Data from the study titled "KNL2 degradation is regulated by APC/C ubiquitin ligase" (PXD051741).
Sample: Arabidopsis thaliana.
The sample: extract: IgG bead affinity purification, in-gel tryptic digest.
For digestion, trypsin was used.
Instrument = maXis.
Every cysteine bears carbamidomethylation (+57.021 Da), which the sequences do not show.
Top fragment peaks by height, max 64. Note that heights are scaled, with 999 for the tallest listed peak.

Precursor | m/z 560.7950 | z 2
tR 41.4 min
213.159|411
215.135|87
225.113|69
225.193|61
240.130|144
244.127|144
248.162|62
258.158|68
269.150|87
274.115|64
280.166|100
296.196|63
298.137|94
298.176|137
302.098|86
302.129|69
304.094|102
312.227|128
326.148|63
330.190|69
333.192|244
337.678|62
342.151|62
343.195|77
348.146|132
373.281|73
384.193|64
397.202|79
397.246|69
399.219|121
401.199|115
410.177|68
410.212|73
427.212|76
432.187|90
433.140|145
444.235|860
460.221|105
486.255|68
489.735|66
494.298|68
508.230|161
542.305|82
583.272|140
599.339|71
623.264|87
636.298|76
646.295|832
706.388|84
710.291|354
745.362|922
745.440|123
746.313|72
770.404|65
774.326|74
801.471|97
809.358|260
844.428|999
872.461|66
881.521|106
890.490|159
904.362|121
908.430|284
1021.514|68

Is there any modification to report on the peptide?
Yes. Modification entry: oxidation on M8.

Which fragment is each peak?
508.230 -> y3 +WM[+15.9949]R | 623.264 -> y4 +D | 710.291 -> y5 +S | 809.358 -> y6 +V | 908.430 -> y7 +V | 1021.514 -> y8 +L | 213.159 -> b2 +VL | 312.227 -> b3 +V | 258.158 -> y2-CH4SO | 444.235 -> y3-CH4SO | 646.295 -> y5-CH4SO | 745.362 -> y6-CH4SO | 844.428 -> y7-CH4SO

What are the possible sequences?
VLVVSDWM[+15.9949]R
Match probability: 0.99

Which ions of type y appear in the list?
y3, y4, y5, y6, y7 and y8.

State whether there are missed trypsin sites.
None present.